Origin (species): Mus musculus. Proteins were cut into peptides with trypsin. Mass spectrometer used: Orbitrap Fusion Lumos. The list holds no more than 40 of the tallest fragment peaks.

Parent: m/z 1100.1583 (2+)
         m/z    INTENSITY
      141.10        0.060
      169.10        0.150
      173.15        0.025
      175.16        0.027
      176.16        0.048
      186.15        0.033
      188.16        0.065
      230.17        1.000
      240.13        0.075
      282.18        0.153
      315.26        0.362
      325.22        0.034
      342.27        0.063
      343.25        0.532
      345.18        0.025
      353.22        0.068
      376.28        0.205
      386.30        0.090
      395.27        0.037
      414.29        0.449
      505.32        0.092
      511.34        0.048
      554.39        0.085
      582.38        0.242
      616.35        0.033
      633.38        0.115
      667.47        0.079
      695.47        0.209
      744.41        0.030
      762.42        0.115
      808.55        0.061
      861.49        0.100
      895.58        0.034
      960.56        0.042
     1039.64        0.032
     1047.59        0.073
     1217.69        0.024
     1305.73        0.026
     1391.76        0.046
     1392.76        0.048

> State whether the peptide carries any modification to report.
Yes. To be listed: a TMT 6/10/11-plex tag on the N-terminus and a TMT 6/10/11-plex tag on K17.

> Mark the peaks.
376.28 y1, 505.32 y2, 633.38 y3, 762.42 y4, 861.49 y5, 960.56 y6, 1047.59 y7, 1217.69 y9, 1391.76 y11, 343.25 b1, 414.29 b2, 511.34 b3, 582.38 b4, 695.47 b5, 808.55 b6, 895.58 b7, 1039.64 b9, 616.35 y3-NH3, 744.41 y4-H2O, 315.26 a1, 386.30 a2, 554.39 a4, 667.47 a5, 141.10 int AP-CO, 169.10 int AP, 240.13 int APA, 282.18 int PAL, 345.18 int ISSG, 353.22 int APAL, 395.27 int PALI, 230.17 intact tag, 1392.76 y11 isotope

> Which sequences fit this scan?
* [TMT6plex]-IAPALISSGISVVEQEK[TMT6plex] 0.99

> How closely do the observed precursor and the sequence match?
The theoretical m/z is 1100.1537, which gives an error of +4.2 ppm.